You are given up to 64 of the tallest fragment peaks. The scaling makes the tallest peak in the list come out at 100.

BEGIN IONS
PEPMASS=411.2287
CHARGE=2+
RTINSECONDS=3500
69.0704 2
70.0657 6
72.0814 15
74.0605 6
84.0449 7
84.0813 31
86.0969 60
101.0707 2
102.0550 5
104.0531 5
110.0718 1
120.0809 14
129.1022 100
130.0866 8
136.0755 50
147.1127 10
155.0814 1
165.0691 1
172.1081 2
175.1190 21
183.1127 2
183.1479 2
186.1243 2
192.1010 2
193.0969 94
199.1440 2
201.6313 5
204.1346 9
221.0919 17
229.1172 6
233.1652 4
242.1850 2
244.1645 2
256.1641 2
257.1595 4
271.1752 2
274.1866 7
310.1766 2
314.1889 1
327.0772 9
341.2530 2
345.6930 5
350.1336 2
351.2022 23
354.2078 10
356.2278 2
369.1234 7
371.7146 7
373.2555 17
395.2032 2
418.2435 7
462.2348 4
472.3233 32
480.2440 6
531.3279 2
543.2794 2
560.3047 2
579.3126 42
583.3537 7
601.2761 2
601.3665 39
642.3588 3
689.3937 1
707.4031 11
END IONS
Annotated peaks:
mz,ion
175.1190,y1
274.1866,y2
373.2555,y3
472.3233,y4
601.3665,y5
221.0919,b2
350.1336,b3
257.1595,y2-NH3
356.2278,y3-NH3
583.3537,y5-H2O
193.0969,a2
199.1440,int VV
229.1172,int EV
72.0814,V immonium
84.0449,E-H2O immonium
102.0550,E immonium
136.0755,Y immonium
Assignment: GYEVVVR
Match confidence: 99%
Modified residues: none; Monoisotopic mass: 820.4443 Da; Share of listed intensity explained: 43%; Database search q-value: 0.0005; Organism: Saccharomyces cerevisiae; Observed mass: 820.443 Da; Residues whose order the peaks leave open: G1-Y2
Another precursor seems to contribute: IKVEFGK, charge 2, m/z 410.75; its peaks: y1 147.1127, y2 204.1346, b2 242.1850, b3 341.2530, y3 351.2022, y4 480.2440, y5 579.3126, y6 707.4031

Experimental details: Biological source: Saccharomyces cerevisiae. The sample: material: whole cell lysate, affinity pulldown eluate; medium: YPD; time: mid-exponential phase. Protease: trypsin. Analysis was carried out on Q Exactive.